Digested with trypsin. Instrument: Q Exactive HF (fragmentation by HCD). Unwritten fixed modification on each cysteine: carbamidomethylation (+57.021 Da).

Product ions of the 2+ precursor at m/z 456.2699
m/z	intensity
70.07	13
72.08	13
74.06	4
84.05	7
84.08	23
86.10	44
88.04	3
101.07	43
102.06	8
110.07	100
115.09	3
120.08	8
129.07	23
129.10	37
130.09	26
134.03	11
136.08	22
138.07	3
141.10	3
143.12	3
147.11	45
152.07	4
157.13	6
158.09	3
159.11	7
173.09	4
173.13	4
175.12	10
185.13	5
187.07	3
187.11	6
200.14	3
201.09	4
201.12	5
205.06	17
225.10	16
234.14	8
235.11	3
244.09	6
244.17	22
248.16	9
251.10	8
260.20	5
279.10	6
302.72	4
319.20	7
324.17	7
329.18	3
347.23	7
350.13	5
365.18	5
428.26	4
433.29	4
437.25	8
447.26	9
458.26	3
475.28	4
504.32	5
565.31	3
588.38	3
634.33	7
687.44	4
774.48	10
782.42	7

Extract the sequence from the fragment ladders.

Precursor: m/z 456.2699; charge: 2+; neutral mass: 910.525 Da.

y-ion ladder, read starting at the C-terminus, from H2O plus a proton (19.018):
y1 147.11: +128.09 = K
y2 260.20: +113.09 = L/I
y3 347.23: +87.03 = S
y4 475.28: +128.05 = Q
y5 588.38: +113.10 = L/I
y6 687.44: +99.06 = V
y7 774.48: +87.04 = S
Delta mass, final y ion to intact peptide (MH+): 137.05 = H

b ions read from the N-terminal end; the starting point is a proton (1.007):
b2 225.10: +224.09 = possibly H + S
b3 324.17: +99.07 = V
b4 437.25: +113.08 = L/I
b5 565.31: +128.06 = Q
MH+ less water exceeds the last b ion by 328.21, corresponding to a stretch of undetermined residues

The assignment is HSVLQSLK, and calculation gives its mass as 910.524 Da. The steps do not tell L from I, so the letters chosen there are not shown by the ladders.

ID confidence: very high
Assigned peaks: 110.07 -> imm H, 147.11 -> y1, 86.10 -> imm L/I, 101.07 -> imm Q, 129.10 -> y1-H2O, 130.09 -> y1-NH3, 84.08 -> imm K-NH3, 225.10 -> b2, 72.08 -> imm V, 774.48 -> y7, 447.26 -> p-H2O²⁺, 437.25 -> b4, 159.11 -> SV-CO internal, 634.33 -> b6-H2O, 347.23 -> y3, 324.17 -> b3, 84.05 -> imm Q-NH3, 187.11 -> SV internal, 260.20 -> y2, 201.12 -> SL internal, 173.13 -> SL-CO internal, 475.28 -> y4, 687.44 -> y6, 565.31 -> b5, 458.26 -> y4-NH3, 588.38 -> y5, 329.18 -> LQS internal